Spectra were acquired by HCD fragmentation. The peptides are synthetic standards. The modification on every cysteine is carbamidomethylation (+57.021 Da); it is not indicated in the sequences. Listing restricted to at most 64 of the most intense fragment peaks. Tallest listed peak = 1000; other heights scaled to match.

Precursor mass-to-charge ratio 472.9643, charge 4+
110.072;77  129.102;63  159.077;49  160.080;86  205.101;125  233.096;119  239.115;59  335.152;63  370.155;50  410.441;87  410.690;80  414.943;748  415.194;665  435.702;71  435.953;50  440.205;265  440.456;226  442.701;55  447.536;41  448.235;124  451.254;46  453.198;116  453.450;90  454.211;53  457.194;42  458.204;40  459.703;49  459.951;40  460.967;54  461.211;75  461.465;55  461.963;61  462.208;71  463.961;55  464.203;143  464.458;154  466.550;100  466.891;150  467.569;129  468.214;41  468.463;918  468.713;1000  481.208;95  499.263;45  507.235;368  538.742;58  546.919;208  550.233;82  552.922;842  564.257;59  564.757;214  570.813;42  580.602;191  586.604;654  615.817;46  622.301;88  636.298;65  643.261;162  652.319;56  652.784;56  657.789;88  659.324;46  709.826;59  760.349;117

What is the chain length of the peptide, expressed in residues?
It contains 15 residues.

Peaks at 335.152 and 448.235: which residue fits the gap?
gap=113.083; residue=leucine or isoleucine (L/I); residue mass=113.084

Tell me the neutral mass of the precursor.
1887.828 Da [(m/z − 1.00728) × 4].

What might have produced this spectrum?
MTHTGERPYACHLCR
Match confidence: high
Could also be: none found

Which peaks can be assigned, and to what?
110.072  H immonium
159.077  int(TG)
205.101  a2
233.096  b2
239.115  int(TH)
335.152  y2
370.155  b3
414.943  y13++++
415.194  y13++++ isotope
440.205  y14++++
440.456  y14++++ isotope
448.235  y3
468.463  p-H2O++++
468.713  p-NH3++++
481.208  b12+++
507.235  y12+++
538.742  y8++
552.922  y13+++
564.257  b10-NH3++
586.604  y14+++
652.784  b11++
709.826  y11++
760.349  y12++